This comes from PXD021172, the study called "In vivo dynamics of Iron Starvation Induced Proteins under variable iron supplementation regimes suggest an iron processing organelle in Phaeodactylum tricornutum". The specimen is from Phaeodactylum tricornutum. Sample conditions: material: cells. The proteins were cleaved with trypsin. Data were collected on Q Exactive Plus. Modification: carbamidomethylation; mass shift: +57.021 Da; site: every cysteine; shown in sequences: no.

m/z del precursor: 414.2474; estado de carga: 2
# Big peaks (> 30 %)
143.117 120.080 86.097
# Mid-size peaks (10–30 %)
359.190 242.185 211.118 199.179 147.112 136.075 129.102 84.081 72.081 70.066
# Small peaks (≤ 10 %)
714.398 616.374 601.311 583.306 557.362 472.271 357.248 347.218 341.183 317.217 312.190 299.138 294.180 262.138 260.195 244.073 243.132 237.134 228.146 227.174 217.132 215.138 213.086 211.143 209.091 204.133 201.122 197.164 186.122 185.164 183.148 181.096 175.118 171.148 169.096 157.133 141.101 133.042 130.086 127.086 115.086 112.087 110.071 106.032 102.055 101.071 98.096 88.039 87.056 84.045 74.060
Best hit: LLELPDK
Match confidence: firm, 99%
Also possible: nothing close
Modifications: none
Formula: C38H66N8O12
Calculated mass: 826.4800 Da
Explained intensity: 49%
Bonds covered: 6 of 6
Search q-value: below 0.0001
Organism: Phaeodactylum tricornutum
Precursor neutral mass: 826.480 Da
Fragment matches:
  70.07 imm(P)
  84.05 imm(E-H2O)
  84.08 imm(K-NH3)
  86.10 imm(L/I)
  88.04 imm(D)
  102.06 imm(E)
  129.10 y_1-H2O
  130.09 y_1-NH3
  147.11 y_1
  199.18 a_2
  227.17 b_2
  262.14 y_2
  341.18 y_3-H2O
  359.19 y_3
  472.27 y_4
  583.31 y_5-H2O
  601.31 y_5
  714.40 y_6